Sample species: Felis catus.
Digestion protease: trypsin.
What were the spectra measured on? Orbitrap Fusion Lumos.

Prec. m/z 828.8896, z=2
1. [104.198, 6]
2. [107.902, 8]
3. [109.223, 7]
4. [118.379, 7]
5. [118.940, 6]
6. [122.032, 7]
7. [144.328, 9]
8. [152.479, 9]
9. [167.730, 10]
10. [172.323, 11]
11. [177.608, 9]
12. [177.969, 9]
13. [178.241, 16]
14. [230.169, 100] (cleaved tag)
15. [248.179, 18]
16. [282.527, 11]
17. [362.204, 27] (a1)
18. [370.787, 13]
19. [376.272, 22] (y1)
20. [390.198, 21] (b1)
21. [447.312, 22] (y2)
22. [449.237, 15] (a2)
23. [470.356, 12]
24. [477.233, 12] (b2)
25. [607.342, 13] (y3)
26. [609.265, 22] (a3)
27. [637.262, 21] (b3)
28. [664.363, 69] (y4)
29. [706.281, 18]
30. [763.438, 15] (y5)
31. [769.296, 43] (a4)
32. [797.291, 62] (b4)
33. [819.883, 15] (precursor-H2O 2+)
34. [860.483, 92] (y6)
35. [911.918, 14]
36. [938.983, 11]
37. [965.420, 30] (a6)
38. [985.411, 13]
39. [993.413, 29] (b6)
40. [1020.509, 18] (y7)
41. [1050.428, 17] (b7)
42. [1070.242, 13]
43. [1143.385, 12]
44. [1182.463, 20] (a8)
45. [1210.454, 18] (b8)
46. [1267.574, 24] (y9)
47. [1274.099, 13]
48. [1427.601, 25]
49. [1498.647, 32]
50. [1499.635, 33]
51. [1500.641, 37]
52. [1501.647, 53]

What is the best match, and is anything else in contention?
(tmt)-C(cam)SC(cam)C(cam)PVGC(cam)AK(tmt) (confidence 99%)